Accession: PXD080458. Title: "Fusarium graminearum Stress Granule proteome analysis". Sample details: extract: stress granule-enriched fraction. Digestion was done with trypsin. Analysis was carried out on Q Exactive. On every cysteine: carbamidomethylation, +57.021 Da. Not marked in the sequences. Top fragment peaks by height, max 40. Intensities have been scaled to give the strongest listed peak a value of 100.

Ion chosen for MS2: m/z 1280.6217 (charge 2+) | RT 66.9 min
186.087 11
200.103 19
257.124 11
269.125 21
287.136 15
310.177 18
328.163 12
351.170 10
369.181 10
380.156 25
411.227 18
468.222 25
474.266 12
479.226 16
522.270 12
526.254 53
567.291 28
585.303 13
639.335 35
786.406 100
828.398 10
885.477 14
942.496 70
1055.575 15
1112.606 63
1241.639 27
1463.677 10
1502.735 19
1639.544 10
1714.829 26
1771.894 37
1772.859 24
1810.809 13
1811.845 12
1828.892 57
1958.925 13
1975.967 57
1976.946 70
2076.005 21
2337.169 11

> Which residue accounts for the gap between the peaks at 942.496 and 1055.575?
The gap is 113.079, which matches leucine or isoleucine (L/I), residue mass 113.084.

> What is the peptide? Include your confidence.
AQQGTVFGGPDNFEGLGVFIDTYK
Probability: 0.99

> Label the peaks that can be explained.
* 310.18 = y2+
* 411.23 = y3+
* 526.25 = y4+
* 639.34 = y5+
* 786.41 = y6+
* 885.48 = y7+
* 942.50 = y8+
* 1055.58 = y9+
* 1112.61 = y10+
* 1241.64 = y11+
* 1502.74 = y13+
* 1714.83 = y15+
* 1828.89 = y17+
* 1975.97 = y18+
* 200.10 = b2+
* 328.16 = b3+
* 585.30 = b6+
* 1811.85 = y17-NH3+
* 1958.93 = y18-NH3+
* 468.22 = b5-H2O+
* 567.29 = b6-H2O+
* 828.40 = b9-H2O+
* 186.09 = QG internal
* 257.12 = QQ internal
* 269.13 = QGT-H2O internal
* 287.14 = QGT internal

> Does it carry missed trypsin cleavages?
The peptide contains none.

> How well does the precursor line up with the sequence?
Error +0.3 ppm vs. calculated m/z 1280.6214.

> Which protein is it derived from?
L-type lectin-like domain-containing protein (FUG_LOCUS122116, A0A4U9F543, Gibberella zeae), residues 489 to 512.

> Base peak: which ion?
Ion y6+ is the peak at m/z 786.406: the last 6 residues (FIDTYK), charge 1+.